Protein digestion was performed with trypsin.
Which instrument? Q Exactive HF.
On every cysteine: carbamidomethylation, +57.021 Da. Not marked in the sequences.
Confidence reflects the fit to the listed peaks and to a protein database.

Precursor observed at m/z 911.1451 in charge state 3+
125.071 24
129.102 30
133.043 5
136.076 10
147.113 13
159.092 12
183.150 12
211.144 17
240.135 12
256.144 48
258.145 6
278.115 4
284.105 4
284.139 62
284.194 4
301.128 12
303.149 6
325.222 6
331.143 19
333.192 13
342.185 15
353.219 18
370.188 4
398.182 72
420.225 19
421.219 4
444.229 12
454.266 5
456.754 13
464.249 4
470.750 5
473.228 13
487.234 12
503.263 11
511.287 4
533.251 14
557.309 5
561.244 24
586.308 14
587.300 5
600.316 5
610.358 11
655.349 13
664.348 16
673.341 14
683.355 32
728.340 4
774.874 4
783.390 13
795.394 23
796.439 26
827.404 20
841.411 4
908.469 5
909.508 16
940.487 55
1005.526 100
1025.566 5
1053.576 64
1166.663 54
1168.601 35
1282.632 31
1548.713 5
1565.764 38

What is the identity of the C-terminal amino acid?
Residue: lysine (K).

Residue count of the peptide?
23 residues.

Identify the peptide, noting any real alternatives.
KEPVGVCGIIIPWNYPLMMLSWK - 99%

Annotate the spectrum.
ion	m/z
y1-H2O	129.102
imm(C(cam))	133.043
imm(Y)	136.076
y1	147.113
imm(W)	159.092
internal-IP-CO	183.150
internal-IP	211.144
b2-H2O	240.135
b5++	256.144
b2	258.145
internal-NY	278.115
internal-PW	284.139
internal-WN	301.128
internal-CGI	331.143
y2	333.192
internal-PLM	342.185
internal-PVGV	353.219
internal-PWN	398.182
y3	420.225
internal-CGII	444.229
b4	454.266
b9++	470.750
internal-PLMM	473.228
y8++	503.263
b5	511.287
internal-PWNY	561.244
internal-PLMML	586.308
b6	610.358
y5	664.348
internal-PLMMLS	673.341
y12-NH3++	774.874
y12++	783.390
y6	795.394
b8	827.404
y7	908.469
b9	940.487
y8	1005.526
b10	1053.576
b11	1166.663
y9	1168.601
y10	1282.632
y12	1565.764